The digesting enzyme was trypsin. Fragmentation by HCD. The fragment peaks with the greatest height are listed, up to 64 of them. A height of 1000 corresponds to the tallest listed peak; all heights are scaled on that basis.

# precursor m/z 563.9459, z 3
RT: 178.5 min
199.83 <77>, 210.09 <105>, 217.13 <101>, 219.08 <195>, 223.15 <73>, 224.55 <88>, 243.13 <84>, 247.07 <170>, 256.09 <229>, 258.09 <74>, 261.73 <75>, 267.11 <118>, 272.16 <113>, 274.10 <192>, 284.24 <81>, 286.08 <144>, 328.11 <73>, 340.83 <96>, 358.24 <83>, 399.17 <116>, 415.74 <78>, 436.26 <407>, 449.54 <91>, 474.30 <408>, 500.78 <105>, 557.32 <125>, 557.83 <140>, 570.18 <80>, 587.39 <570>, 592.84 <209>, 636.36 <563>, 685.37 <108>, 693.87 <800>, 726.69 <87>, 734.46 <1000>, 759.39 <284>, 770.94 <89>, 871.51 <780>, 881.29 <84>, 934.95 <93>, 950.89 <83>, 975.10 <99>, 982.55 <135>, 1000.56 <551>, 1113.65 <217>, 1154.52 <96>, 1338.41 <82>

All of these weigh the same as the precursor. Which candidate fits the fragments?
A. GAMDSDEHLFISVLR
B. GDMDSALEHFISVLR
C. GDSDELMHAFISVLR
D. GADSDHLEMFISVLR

B. The b and y ion matches total 5 for A, 13 for B, 4 for C and 3 for D.

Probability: 99%
Assigned peaks:
474.30 → y4
587.39 → y5
734.46 → y6
871.51 → y7
436.26 → y7^2
1000.56 → y8
500.78 → y8^2
1113.65 → y9
557.32 → y9^2
592.84 → y10^2
636.36 → y11^2
693.87 → y12^2
759.39 → y13^2
982.55 → y8-18
286.08 → b3-18
219.08 → int. DM-28
243.13 → int. LE
247.07 → int. DM
256.09 → int. DSA-18
267.11 → int. EH
272.16 → int. SAL
274.10 → int. DSA
557.83 → y9^2+i